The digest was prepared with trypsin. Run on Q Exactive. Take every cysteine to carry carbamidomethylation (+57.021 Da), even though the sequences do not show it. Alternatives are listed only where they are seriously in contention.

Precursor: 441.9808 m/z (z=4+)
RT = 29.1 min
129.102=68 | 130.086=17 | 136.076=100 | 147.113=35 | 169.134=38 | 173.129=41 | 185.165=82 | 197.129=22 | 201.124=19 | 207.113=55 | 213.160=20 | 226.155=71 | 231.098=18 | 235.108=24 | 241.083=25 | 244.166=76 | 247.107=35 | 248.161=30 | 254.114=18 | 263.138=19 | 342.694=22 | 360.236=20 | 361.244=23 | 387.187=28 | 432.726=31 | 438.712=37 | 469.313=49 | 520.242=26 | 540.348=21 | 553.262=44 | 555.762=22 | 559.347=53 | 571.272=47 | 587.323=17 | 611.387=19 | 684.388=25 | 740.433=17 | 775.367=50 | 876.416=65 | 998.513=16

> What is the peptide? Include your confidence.
KEEPSPVEEEAAPKPK [firm]

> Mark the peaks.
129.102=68 y1-H2O+ | 130.086=17 y1-NH3+ | 136.076=100 ? | 147.113=35 y1+ | 169.134=38 ? | 173.129=41 ? | 185.165=82 ? | 197.129=22 ? | 201.124=19 ? | 207.113=55 ? | 213.160=20 ? | 226.155=71 y2-H2O+ | 231.098=18 ? | 235.108=24 ? | 241.083=25 ? | 244.166=76 y2+ | 247.107=35 ? | 248.161=30 ? | 254.114=18 ? | 263.138=19 ? | 342.694=22 ? | 360.236=20 ? | 361.244=23 ? | 387.187=28 b3+ | 432.726=31 ? | 438.712=37 ? | 469.313=49 y4+ | 520.242=26 ? | 540.348=21 y5+ | 553.262=44 b5-H2O+ | 555.762=22 ? | 559.347=53 ? | 571.272=47 b5+ | 587.323=17 ? | 611.387=19 y6+ | 684.388=25 ? | 740.433=17 y7+ | 775.367=50 ? | 876.416=65 ? | 998.513=16 y9+